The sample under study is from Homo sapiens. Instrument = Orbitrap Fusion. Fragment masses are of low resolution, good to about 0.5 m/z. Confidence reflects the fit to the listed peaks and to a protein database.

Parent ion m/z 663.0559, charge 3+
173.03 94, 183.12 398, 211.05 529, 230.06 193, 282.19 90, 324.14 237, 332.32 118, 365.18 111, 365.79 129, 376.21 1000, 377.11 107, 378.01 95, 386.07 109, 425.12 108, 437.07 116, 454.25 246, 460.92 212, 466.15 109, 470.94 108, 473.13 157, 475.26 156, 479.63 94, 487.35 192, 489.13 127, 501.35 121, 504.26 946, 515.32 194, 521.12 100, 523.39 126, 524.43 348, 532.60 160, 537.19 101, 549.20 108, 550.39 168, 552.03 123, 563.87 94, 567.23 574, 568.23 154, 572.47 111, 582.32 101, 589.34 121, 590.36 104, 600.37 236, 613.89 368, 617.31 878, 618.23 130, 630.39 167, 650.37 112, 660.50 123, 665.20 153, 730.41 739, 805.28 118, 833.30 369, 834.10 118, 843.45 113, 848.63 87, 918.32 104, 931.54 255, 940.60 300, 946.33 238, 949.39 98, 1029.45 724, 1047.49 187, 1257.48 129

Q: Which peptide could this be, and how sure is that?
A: [+229.1629]-LLHC[+57.0215]LT[+79.9663]PIIQLK[+229.1629] - firm, 99%

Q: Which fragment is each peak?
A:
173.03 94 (?), 183.12 398 (?), 211.05 529 (?), 230.06 193 (?), 282.19 90 (?), 324.14 237 (?), 332.32 118 (?), 365.18 111 (?), 365.79 129 (y(4)^2+), 376.21 1000 (y(1)), 377.11 107 (y(1) isotope), 378.01 95 (?), 386.07 109 (?), 425.12 108 (?), 437.07 116 (?), 454.25 246 (?), 460.92 212 (?), 466.15 109 (?), 470.94 108 (y(6)^2+), 473.13 157 (?), 475.26 156 (b(6)-H3PO4^2+), 479.63 94 (?), 487.35 192 (?), 489.13 127 (?), 501.35 121 (?), 504.26 946 (?), 515.32 194 (b(6)-H2O^2+), 521.12 100 (?), 523.39 126 (?), 524.43 348 (b(6)^2+), 532.60 160 (?), 537.19 101 (?), 549.20 108 (y(11)^3+), 550.39 168 (?), 552.03 123 (?), 563.87 94 (b(7)-H2O^2+), 567.23 574 (?), 568.23 154 (?), 572.47 111 (?), 582.32 101 (?), 589.34 121 (?), 590.36 104 (?), 600.37 236 (y(3)-NH3), 613.89 368 (?), 617.31 878 (y(3)), 618.23 130 (y(3) isotope), 630.39 167 (prec-H3PO4^3+), 650.37 112 (?), 660.50 123 (?), 665.20 153 (?), 730.41 739 (y(4)), 805.28 118 (?), 833.30 369 (?), 834.10 118 (?), 843.45 113 (y(5)), 848.63 87 (?), 918.32 104 (?), 931.54 255 (?), 940.60 300 (y(6)), 946.33 238 (?), 949.39 98 (?), 1029.45 724 (b(6)-H2O), 1047.49 187 (b(6)), 1257.48 129 (b(8))

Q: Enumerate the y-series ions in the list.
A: y1, y3, y4, y5, y6 and y11.

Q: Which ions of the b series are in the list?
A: b6 and b8.